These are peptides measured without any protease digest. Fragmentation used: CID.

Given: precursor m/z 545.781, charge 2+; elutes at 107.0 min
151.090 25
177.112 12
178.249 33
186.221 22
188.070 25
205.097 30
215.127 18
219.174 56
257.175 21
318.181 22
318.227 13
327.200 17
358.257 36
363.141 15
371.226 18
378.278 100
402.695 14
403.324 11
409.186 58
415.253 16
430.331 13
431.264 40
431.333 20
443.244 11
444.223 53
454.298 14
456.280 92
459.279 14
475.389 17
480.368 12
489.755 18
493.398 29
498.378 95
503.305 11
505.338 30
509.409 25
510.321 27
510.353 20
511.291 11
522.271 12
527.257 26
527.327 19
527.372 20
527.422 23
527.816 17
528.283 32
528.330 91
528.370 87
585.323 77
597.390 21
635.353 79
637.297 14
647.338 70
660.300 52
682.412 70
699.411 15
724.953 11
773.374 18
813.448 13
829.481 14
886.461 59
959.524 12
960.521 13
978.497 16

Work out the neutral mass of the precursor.
The value is 1089.547 Da, the product of (m/z − 1.00728) and 2.

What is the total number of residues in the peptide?
Length: 9 residues.

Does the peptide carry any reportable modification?
Nope.

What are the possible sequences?
#1 ASWVSELLW: 99%

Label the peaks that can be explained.
205.10 [y1] | 318.18 [y2] | 431.26 [y3] | 444.22 [b4] | 647.34 [y5] | 660.30 [b6] | 773.37 [b7] | 886.46 [b8]